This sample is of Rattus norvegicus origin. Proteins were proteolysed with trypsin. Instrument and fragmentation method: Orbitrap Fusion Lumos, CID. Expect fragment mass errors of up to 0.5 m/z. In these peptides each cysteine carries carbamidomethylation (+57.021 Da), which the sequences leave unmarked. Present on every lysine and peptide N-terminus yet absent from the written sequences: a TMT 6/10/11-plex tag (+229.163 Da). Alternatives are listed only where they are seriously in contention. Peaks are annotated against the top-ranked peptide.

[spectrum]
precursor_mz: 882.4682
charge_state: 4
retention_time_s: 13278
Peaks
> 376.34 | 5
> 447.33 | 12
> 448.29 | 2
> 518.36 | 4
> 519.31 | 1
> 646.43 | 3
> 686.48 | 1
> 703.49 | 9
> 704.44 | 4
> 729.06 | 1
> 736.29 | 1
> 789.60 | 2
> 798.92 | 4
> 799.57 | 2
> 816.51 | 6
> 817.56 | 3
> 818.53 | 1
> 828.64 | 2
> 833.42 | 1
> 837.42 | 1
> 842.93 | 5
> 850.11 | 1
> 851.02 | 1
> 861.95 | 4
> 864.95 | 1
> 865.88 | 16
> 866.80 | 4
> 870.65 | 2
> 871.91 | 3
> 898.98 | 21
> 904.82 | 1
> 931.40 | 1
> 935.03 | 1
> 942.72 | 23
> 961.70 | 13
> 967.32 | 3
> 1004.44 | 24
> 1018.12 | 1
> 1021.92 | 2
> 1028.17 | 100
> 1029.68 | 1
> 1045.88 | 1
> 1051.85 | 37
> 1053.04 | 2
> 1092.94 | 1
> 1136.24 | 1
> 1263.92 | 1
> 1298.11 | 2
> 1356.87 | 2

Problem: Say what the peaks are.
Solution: y1 (376.34); y2 (447.33); y2 isotope (448.29); y3 (518.36); y3 isotope (519.31); y4 (646.43); y5 (703.49); y5 isotope (704.44); y6 (816.51); y6 isotope (817.56); b21-17(3+) or b21-18(3+) (865.88)

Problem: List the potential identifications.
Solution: ERVEAFLGAELCQEAHNPIMSVLGQAAK - almost certain